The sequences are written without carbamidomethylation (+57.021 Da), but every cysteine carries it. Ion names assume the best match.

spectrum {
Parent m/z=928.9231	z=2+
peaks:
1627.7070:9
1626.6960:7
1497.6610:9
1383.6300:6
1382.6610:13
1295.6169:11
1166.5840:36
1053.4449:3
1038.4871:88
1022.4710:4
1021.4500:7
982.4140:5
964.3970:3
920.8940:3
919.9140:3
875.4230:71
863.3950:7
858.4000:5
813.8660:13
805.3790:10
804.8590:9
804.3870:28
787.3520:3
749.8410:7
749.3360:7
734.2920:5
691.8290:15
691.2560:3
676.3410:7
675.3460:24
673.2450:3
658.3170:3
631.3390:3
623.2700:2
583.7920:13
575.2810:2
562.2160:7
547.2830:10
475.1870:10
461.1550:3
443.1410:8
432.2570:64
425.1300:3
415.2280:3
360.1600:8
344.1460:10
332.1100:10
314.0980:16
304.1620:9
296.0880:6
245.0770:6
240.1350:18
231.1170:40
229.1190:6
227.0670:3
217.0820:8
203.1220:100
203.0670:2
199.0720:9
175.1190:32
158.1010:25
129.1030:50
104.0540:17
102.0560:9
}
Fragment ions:
175.1190 y1
304.1620 y2
432.2570 y3
547.2830 y4
675.3460 y5
804.3870 y6
875.4230 y7
1038.4871 y8
1166.5840 y9
583.7920 y9 2+
1295.6169 y10
1382.6610 y11
691.8290 y11 2+
1497.6610 y12
749.3360 y12 2+
1626.6960 y13
813.8660 y13 2+
863.3950 y14 2+
231.1170 b2
360.1600 b3
475.1870 b4
562.2160 b5
691.2560 b6
982.4140 b8
1053.4449 b9
415.2280 y3-NH3
658.3170 y5-NH3
787.3520 y6-NH3
858.4000 y7-NH3
1021.4500 y8-NH3
575.2810 y9-NH3 2+
804.8590 y13-H2O 2+
673.2450 b6-H2O
964.3970 b8-H2O
203.1220 a2
919.9140 precursor-H2O 2+
199.0720 internal-SE-H2O
203.0670 internal-DS
217.0820 internal-SE
227.0670 internal-ED-H2O
229.1190 internal-VE
245.0770 internal-ED
314.0980 internal-EDS-H2O
332.1100 internal-EDS
344.1460 internal-VED
461.1550 internal-EDSE
102.0560 Imm-E
104.0540 Imm-M
749.8410 y12 2+ 13C
1627.7070 y13 13C
Potential peptides:
  MVEDSEKYAEQDKER (firm)
Modifications: none
Molecular formula: C76H121N21O31S
Calculated mass: 1855.8258 Da
Precursor mass error: +3.1 ppm
Share of listed intensity explained: 84%
Bonds covered: 14 of 14
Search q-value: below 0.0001
Species: Neurospora crassa

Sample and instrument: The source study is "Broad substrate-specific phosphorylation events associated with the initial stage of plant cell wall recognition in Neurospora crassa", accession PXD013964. In terms of species, the sample is from Neurospora crassa. Recorded for this sample: strain: FGSC 2489; genotype: wild type; medium: Vogel's salts, pre-grown on 2% sucrose; treatment: cellobiose; dose: 0.5%; time: 2 minute. The digesting enzyme was trypsin. MS instrument: Q Exactive.